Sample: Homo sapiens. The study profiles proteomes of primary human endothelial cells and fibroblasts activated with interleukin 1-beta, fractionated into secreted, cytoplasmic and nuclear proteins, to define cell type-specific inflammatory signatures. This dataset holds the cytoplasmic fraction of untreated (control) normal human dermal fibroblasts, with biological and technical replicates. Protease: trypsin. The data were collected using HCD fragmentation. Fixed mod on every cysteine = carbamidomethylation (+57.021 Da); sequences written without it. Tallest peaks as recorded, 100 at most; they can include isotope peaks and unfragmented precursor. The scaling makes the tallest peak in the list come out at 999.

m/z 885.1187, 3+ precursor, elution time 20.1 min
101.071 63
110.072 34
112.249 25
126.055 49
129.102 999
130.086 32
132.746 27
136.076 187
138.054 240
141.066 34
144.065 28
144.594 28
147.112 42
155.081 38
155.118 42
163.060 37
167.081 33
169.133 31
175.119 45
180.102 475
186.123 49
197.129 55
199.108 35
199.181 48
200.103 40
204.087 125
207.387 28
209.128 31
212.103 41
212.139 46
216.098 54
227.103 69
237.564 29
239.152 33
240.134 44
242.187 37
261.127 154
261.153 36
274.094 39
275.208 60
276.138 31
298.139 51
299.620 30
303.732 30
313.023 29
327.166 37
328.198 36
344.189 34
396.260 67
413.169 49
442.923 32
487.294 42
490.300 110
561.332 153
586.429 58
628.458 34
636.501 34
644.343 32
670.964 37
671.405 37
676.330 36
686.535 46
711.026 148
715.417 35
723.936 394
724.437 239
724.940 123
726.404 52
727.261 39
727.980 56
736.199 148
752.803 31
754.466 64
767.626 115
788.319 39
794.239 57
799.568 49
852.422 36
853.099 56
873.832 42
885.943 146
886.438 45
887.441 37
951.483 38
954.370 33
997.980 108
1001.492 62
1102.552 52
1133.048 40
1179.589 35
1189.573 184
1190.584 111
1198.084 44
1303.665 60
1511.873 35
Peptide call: IM[Oxidation]KAQAYQTGKDISTNYYASQKK (99%)
Chemical formula: C116H185N31O38S
Monoisotopic mass: 2652.3218 Da
Intensity explained: 34%
Backbone bonds with an ion: 12 of 22
Observed mass: 2652.334 Da
Order not shown by the fragments: I1-M2, A4-A6, Y7-Q8, T9-D12, N16-Y18, S20-Q21
Ions assigned:
| m/z | ion |
|---|---|
| 101.071 | Imm-Q |
| 129.102 | y1-H2O |
| 130.086 | y1-NH3 |
| 136.076 | Imm-Y |
| 147.112 | y1 |
| 261.127 | b2 |
| 275.208 | y2 |
| 396.260 | b4-CH4SO |
| 490.300 | y4 |
| 561.332 | y5 |
| 676.330 | b12++ |
| 852.422 | y15++ |
| 997.980 | y17++ |
| 1001.492 | y8 |
| 1102.552 | y9 |
| 1133.048 | y20++ |
| 1189.573 | y10 |
| 1190.584 | y10 iso1 |